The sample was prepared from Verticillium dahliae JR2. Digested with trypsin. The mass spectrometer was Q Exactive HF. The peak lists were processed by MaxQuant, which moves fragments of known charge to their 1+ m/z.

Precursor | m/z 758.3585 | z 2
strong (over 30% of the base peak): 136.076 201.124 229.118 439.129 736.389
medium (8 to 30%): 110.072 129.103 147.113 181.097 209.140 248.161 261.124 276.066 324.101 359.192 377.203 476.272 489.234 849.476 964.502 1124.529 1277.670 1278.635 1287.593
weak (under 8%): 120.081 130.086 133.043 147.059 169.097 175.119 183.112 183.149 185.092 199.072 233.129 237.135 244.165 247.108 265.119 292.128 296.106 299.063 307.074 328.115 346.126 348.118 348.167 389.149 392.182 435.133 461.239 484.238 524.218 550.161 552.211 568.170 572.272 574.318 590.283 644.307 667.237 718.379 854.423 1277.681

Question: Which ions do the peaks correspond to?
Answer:
y1: 147.113
y2: 248.161
y3: 377.203
y4: 476.272
y6: 736.389
y7: 849.476
y8: 964.502
y9: 1124.529
y10: 1287.593
y10 2+: 644.307
b2: 229.118
b3: 392.182
b4: 552.211
b5: 667.237
y1-H2O: 129.103
y1-NH3: 130.086
y3-H2O: 359.192
y6-H2O: 718.379
a2: 201.124
a4: 524.218
int(PY-CO): 233.129
int(PY): 261.124
int(C[Carbamidomethyl]D): 276.066
int(YC[Carbamidomethyl]-CO): 296.106
int(YC[Carbamidomethyl]): 324.101
int(C[Carbamidomethyl]DI): 389.149
int(YC[Carbamidomethyl]D): 439.129
int(DIPY): 489.234
int(EYC[Carbamidomethyl]D): 568.170
int(PYVET): 590.283
imm. C(cam): 133.043
imm. Y: 136.076

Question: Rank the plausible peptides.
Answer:
* VEYC[Carbamidomethyl]DIPYVETK (prob. 0.99)

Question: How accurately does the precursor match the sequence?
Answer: From the calculated m/z, 758.3554, an error of +4.1 ppm follows.